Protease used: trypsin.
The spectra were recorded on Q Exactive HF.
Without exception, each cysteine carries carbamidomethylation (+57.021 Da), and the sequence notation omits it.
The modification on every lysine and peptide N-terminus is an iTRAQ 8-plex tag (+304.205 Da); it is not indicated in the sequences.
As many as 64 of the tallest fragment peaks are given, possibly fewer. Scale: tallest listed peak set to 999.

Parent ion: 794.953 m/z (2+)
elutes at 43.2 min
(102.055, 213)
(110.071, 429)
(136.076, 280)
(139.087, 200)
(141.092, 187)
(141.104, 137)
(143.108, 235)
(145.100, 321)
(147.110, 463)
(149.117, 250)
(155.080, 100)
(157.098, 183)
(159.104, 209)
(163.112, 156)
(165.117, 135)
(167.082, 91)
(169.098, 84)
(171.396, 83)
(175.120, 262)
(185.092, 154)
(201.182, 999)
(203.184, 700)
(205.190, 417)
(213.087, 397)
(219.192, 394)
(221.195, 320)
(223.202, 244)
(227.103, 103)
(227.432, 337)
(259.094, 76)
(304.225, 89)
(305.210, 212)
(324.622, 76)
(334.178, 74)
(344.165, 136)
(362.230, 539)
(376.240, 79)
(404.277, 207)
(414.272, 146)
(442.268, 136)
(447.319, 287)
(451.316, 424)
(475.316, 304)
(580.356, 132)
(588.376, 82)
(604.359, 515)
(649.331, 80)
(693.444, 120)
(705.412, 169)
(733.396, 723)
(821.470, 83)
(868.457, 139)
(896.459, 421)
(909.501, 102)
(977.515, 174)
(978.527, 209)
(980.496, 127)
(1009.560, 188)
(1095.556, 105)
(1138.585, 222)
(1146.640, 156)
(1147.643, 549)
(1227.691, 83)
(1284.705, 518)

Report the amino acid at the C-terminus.
The residue is lysine (K).

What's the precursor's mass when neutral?
With 1.00728 as the proton mass, (m/z − 1.00728) × 2 = 1587.891 Da.

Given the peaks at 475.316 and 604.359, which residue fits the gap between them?
Spacing 129.043 -> glutamate (E), residue mass 129.043.

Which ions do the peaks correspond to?
y_1 +K (451.32) | y_2 +E (580.36) | y_3 +L (693.44) | y_7 (1227.69) | b_1 +G (362.23) | b_2 +L (475.32) | b_3 +E (604.36) | b_4 +E (733.40) | b_5 +Y (896.46) | b_6 +L (1009.56) | b_7 +E (1138.59) | a_2 (447.32) | imm E (102.06) | imm Y (136.08) | tag ion (305.21)

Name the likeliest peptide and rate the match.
{"GLEEYLEK": "secure"}